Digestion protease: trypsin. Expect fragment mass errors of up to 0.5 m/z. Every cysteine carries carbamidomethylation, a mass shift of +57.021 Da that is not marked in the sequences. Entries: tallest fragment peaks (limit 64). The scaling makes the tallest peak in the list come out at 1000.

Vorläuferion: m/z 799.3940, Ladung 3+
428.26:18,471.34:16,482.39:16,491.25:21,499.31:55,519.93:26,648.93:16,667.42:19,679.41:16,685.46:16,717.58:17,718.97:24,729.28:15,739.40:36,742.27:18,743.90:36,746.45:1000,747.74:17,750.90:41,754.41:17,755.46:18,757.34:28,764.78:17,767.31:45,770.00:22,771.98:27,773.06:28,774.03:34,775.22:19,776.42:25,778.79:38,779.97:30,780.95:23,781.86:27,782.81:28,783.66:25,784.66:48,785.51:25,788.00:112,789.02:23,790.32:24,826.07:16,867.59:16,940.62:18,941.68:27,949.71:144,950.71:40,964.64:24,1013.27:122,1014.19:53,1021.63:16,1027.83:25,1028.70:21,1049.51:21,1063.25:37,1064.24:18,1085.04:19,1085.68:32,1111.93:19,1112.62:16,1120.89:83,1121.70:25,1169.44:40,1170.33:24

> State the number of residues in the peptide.
The peptide is 26 residues long.

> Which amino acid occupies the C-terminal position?
Arginine, i.e. R.

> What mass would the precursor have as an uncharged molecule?
Result 2395.160 Da; calc: (m/z − 1.00728) × 3.

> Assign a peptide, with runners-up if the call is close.
RAAAEPASTSSANGSGPGGAAAERPR, very strong

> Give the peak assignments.
499.31 [b(5)], 949.71 [y(21)²⁺], 1049.51 [y(23)²⁺], 1063.25 [b(24)²⁺], 1120.89 [y(25)²⁺]